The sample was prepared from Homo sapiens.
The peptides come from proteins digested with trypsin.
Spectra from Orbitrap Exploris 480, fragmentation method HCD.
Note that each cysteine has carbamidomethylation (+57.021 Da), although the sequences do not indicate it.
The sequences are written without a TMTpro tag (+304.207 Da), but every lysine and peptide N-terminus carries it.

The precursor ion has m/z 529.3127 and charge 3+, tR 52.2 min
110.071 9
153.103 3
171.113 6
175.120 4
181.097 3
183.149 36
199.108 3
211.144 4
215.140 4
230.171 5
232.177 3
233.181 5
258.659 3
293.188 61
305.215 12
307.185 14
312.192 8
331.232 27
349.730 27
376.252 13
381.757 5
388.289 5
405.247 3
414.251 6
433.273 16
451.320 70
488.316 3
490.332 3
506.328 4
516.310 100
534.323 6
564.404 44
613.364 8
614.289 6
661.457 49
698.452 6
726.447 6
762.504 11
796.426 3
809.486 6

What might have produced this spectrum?
AGT[+79.9663]PITPLK, very strong

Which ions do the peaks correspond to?
171.113 int(TP-28)
181.097 int(TP-18)
183.149 int(PI-28)
199.108 int(TP)
211.144 int(PI)
215.140 int(IT)
305.215 cleaved tag
312.192 int(PIT)
331.232 y3^2
376.252 b1
381.757 y4^2
433.273 b2
451.320 y1
516.310 b3-98
564.404 y2
613.364 b4-98
614.289 b3
661.457 y3
726.447 b5-98
762.504 y4

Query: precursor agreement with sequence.
The calculated m/z is 529.3119, so the error is +1.6 ppm.